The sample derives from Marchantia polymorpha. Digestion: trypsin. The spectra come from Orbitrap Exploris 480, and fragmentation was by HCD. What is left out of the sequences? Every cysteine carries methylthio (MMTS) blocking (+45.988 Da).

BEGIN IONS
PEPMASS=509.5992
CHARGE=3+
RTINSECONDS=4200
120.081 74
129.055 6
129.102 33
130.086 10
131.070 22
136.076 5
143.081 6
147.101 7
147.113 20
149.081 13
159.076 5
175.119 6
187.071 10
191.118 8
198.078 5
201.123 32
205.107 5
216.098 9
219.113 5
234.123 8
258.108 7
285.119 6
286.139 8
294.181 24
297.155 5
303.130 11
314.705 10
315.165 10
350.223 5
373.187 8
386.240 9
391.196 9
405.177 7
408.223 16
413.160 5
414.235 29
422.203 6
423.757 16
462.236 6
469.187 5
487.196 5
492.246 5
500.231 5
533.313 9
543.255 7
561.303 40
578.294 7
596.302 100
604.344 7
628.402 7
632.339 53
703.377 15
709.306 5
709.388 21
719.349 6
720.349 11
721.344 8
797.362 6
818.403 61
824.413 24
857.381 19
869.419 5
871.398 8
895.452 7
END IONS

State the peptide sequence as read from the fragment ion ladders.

Precursor m/z 509.5992 at 3+ works out to 1525.776 Da neutral mass.

Reading the y ions from the C-terminus, with water plus a proton (19.018) as the start:
y1 147.113: +128.095 = K
y2 294.181: +147.068 = F
y3 408.223: +114.042 = N
y5 596.302: +188.079 = tentatively G + M, or S + T, order unknown
y6 709.388: +113.086 = L/I
y7 824.413: +115.025 = D
y8 895.452: +71.039 = A
From: last y ion; to: whole peptide (MH+); difference: 631.33 = an open gap

Start at 1.007 (a proton) and follow the b series from the N-terminus:
b? 315.165: +314.158 = tentatively K + W, or Q + W, order unknown
b? 414.235: +99.070 = V
b? 561.303: +147.068 = F
b? 632.339: +71.036 = A
b? 703.377: +71.038 = A
b? 818.403: +115.026 = D

Partial sequence: (314.158 Da)VFAADL(188.079 Da)NFK. L stands for leucine or isoleucine, which have the same mass.

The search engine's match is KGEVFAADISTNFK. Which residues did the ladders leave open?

- KGE: calculated 314.159, observed 314.158
- ST: calculated 188.080, observed 188.079
The peptide's calculated mass is 1525.778 Da.

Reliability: 99%
Fragment matches: y1 at 147.113; y2 at 294.181; y3 at 408.223; y5 at 596.302; y6 at 709.388; y7 at 824.413; y8 at 895.452; b3 at 315.165; b4 at 414.235; b5 at 561.303; b6 at 632.339; b7 at 703.377; b8 at 818.403; y1-H2O at 129.102; y1-NH3 at 130.086; y3-NH3 at 391.196; y4-NH3 at 492.246; y5-H2O at 578.294; b3-H2O at 297.155; b3-H2O²⁺ at 149.081; a4 at 386.240; a6 at 604.344; internal AA at 143.081; internal GE-CO at 159.076; internal GE at 187.071; internal FA-CO at 191.118; internal IS at 201.123; internal TN at 216.098; internal FA at 219.113; internal AAD at 258.108; internal STN-H2O at 285.119; internal GEV at 286.139; internal STN at 303.130; internal FAAD at 405.177; imm(F) at 120.081